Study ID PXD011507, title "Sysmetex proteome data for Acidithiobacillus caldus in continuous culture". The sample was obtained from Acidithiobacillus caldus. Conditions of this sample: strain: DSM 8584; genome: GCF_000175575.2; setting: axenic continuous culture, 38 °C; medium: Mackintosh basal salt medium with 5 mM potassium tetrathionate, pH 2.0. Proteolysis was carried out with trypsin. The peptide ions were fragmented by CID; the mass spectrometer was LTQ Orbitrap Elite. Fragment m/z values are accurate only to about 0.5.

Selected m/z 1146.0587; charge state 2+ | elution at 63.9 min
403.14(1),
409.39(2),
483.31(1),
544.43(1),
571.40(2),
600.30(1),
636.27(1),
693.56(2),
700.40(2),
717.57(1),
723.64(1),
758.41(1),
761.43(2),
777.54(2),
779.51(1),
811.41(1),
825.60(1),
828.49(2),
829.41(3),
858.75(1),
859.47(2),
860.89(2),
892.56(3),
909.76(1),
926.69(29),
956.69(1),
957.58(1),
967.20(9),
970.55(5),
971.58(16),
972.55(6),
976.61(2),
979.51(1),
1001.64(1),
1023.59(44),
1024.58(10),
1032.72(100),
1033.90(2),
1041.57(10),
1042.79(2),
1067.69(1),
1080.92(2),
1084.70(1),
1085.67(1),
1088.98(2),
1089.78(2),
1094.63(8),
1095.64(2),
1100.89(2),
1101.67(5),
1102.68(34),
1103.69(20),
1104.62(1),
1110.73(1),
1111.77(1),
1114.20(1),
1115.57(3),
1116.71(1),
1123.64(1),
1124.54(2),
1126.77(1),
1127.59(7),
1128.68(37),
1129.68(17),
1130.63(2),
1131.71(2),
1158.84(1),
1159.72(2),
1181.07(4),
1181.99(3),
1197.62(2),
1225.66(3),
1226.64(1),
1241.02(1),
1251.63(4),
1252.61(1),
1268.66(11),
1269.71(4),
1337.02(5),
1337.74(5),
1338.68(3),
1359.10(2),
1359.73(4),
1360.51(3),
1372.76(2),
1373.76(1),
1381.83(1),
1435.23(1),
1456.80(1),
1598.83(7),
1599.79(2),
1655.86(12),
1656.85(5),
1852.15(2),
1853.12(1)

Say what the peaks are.
y6	700.40
y7 +E	829.41
y9 +PP	1023.59
y10 +A	1094.63
y11 +M	1225.66
y12 +F	1372.76
y14 +PE	1598.83
y15 +G	1655.86
y19++	1032.72
b12	1268.66
b12-NH3	1251.63
a13	1337.74
y17++ or y8	926.69
y9 iso1	1024.58
y10 iso1	1095.64
y11 iso1	1226.64
b12-NH3 iso1	1252.61
b12 iso1	1269.71
y12 iso1	1373.76
y14 iso1	1599.79
y15 iso1	1656.85

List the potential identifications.
#1 NIPDPVGPEFMAPPEERPADL [0.99]

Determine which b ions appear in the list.
b12.

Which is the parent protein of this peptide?
General stress protein (BAE27_04910, A0A1E7YVP4), residues 311 to 331.

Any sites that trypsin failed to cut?
No missed cleavages.